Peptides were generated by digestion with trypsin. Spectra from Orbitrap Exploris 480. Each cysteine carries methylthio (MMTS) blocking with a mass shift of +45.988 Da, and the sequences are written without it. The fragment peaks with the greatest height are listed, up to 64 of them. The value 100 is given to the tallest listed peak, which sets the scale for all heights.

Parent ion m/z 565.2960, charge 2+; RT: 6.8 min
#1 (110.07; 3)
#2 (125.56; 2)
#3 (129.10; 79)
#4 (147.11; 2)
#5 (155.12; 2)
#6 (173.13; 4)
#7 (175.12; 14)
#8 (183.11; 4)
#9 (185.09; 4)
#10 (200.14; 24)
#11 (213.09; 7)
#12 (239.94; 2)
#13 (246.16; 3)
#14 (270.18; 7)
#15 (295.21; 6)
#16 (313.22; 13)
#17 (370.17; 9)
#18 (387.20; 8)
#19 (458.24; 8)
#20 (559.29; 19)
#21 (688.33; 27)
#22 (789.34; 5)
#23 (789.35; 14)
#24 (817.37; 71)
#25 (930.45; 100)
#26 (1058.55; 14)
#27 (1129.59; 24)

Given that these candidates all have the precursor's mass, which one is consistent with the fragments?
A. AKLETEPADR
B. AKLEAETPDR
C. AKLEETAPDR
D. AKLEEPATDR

C, that is, AKLEETAPDR.

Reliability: 99%
Assigned peaks:
175.12: y1
183.11: b2-NH3
185.09: PD-CO internal
200.14: b2
213.09: PD internal
295.21: b3-H2O
313.22: b3
370.17: y3-NH3
387.20: y3
458.24: y4
559.29: y5
688.33: y6
817.37: y7
930.45: y8
1058.55: y9
1129.59: precursor